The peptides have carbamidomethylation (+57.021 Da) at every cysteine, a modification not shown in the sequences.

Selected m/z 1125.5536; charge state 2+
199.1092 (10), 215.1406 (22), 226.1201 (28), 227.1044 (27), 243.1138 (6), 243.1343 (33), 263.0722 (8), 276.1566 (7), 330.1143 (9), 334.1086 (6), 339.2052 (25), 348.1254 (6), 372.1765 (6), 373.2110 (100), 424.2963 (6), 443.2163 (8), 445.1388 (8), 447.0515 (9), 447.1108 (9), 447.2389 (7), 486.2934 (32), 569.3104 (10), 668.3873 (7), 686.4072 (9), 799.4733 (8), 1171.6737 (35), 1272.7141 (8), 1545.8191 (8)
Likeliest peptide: IEEAM(+15.99)DGSETPQLFTVLPEK - very high, 99%
Mods: oxidation on M5
Error: +6.8 ppm
Intensity explained: 85%
Bond coverage: 10 of 19
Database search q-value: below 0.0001
From protein: Splicing factor 3B subunit 2 (SF3B2, Q13435)
Species: Homo sapiens
Neutral mass: 2249.093 Da
Residues whose order the peaks leave open: I1-E2, M5-D6, G7-E9, P11-F14, T15-V16, E19-K20
Fragment annotation:
- 373.21: y3
- 1171.67: y10
- 243.13: b2
- 486.29: y4
- 226.12: internal-PQ
- 227.10: internal-PE
- 339.21: internal-PQL
- 215.14: a2
- 199.11: internal-TP
- 686.41: y6
- 330.11: internal-EAM(+15.99)-18
- 443.22: b4
- 1545.82: y14
- 1272.71: y11
- 263.07: internal-M(+15.99)D
- 276.16: y2
- 334.11: internal-AM(+15.99)D
- 348.13: internal-EAM(+15.99)
- 372.18: b3

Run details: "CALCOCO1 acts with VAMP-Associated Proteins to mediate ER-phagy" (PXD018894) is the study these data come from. The biological source of the sample is Homo sapiens. The digesting enzyme was trypsin. Instrument used: Q Exactive. Fragmentation used: HCD.